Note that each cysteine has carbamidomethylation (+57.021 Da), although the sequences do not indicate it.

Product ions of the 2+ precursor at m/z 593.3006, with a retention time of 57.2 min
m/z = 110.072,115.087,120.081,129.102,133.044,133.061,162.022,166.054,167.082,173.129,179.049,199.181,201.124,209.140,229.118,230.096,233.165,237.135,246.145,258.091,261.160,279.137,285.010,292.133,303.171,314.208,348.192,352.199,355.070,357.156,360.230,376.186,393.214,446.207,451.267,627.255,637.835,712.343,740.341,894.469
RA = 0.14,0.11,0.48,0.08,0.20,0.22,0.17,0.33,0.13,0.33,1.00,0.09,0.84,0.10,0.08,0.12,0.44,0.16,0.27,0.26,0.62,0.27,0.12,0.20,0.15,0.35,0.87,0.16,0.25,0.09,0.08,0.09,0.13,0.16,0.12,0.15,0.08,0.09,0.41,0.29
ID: ITHVGGTLDLC
Confidence: 80%
Alternative assignments: none in contention
Precursor neutral mass: 1184.587 Da
Marked peaks:
* 179.049 = y(1)
* 292.133 = y(2)
* 352.199 = b(3)
* 451.267 = b(4)
* 894.469 = b(9)
* 110.072 = Imm-H
* 133.044 = Imm-C(cam)

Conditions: This sample is of Marchantia polymorpha origin. enzyme=trypsin. MS2 spectra: HCD, acquired on Q Exactive.